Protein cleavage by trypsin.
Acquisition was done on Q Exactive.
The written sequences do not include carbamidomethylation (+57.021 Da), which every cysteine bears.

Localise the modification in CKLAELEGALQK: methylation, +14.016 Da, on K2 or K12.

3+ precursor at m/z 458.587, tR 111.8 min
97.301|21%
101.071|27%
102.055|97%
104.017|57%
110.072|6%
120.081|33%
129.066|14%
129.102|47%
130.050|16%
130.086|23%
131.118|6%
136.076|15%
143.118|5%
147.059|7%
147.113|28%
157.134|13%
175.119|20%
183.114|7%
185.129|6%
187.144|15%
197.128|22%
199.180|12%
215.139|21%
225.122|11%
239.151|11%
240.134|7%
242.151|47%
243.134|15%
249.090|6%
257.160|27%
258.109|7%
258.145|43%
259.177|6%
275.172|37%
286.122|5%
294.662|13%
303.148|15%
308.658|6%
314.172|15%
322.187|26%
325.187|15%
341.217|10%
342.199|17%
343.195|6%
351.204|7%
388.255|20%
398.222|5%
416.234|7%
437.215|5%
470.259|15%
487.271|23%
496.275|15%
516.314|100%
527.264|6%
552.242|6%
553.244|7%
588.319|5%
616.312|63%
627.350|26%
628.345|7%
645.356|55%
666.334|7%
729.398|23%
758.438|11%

The site turns out to be K2: CK(+14.02)LAELEGALQK. The observation of y5 at 516.314, b5 at 616.312 and y6 at 645.356 is consistent with K2 and inconsistent with K12.

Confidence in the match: high, 90%
Interpreted peaks: 516.31: y5; 102.06: imm. E; 616.31: b5; 645.36: y6; 242.15: int GAL; 129.10: y1-H2O; 258.15: y2-NH3; 275.17: y2; 147.11: y1; 101.07: imm. Q; 257.16: y2-H2O; 627.35: y6-H2O; 130.09: y1-NH3; 487.27: b4; 729.40: b6; 388.26: y3; 303.15: b2; 314.17: int LAE; 758.44: y7; 416.23: b3; 258.11: int EGA; 308.66: b5²⁺; 588.32: a5; 398.22: b3-H2O; 286.12: b2-NH3